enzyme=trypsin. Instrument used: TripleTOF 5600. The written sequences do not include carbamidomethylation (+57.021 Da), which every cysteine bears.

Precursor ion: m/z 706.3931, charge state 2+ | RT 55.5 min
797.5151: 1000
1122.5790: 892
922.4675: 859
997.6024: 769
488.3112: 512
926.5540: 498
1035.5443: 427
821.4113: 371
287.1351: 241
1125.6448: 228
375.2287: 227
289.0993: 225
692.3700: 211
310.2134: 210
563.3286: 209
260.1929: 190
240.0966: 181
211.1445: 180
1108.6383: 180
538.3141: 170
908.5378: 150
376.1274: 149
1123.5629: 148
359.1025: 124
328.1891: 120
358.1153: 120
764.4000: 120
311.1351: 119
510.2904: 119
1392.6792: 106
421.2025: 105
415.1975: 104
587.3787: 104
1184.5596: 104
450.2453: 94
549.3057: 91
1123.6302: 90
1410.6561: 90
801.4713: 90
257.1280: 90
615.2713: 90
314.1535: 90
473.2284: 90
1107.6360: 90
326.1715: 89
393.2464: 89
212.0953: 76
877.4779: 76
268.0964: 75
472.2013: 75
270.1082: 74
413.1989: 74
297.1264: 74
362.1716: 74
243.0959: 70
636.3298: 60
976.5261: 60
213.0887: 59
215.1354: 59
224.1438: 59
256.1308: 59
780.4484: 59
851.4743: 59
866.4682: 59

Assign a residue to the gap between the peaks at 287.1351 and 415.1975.
With a residue mass of 128.0586, glutamine (Q) matches the gap of 128.0624.

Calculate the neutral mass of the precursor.
The value is 1410.772 Da, the product of (m/z − 1.00728) and 2.

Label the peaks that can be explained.
260.1929 (y2) | 270.1082 (b3-NH3) | 287.1351 (b3) | 310.2134 (internal PLV) | 328.1891 (internal VID) | 375.2287 (y3) | 415.1975 (b4) | 488.3112 (y4) | 563.3286 (y10 2+) | 587.3787 (y5) | 615.2713 (b6) | 797.5151 (y7) | 908.5378 (y8-H2O) | 926.5540 (y8) | 997.6024 (y9) | 1107.6360 (y10-H2O) | 1108.6383 (y10-NH3) | 1125.6448 (y10)

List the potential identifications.
TGQQAEPLVIDLK 0.99

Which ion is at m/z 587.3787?
m/z 587.3787: y5, the last 5 residues (VIDLK), charge 1+.

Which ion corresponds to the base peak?
You are looking at y7 at m/z 797.5151, which corresponds to the last 7 residues (PLVIDLK), charge 1+.

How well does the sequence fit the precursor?
The calculated m/z equals 706.3932; accordingly, the error equals -0.1 ppm.